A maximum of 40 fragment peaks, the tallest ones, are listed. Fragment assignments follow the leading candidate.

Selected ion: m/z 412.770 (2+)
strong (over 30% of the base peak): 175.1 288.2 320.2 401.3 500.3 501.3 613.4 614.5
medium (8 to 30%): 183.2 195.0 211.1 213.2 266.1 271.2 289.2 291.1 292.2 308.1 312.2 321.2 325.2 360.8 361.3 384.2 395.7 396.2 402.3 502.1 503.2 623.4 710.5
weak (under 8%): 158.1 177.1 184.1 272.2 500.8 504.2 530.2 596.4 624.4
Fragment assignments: {"158.1": "y1-17", "175.1": "y1", "195.0": "b2-17", "271.2": "y2-17", "288.2": "y2", "308.1": "b3-17", "325.2": "b3", "384.2": "y3-17", "401.3": "y3", "402.3": "y3+i", "500.3": "y4", "596.4": "y5-17", "613.4": "y5", "710.5": "y6"}
Leading candidate: NPIVLLR
P(correct): 0.99
Other candidates: nothing close
PTMs: none
Formula: C38H69N11O9
Bond coverage: 6 of 6
Taxon: Trichodesmium erythraeum

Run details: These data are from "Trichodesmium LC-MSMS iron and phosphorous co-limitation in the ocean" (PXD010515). Material from Trichodesmium erythraeum IMS101 was analysed. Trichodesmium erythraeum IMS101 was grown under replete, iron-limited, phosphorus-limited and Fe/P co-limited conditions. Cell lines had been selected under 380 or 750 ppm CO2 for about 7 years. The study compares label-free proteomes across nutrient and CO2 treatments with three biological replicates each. The sample: strain: IMS101. Proteolysis: trypsin. Which instrument? Orbitrap Fusion. Fragment tolerance: 0.5 m/z.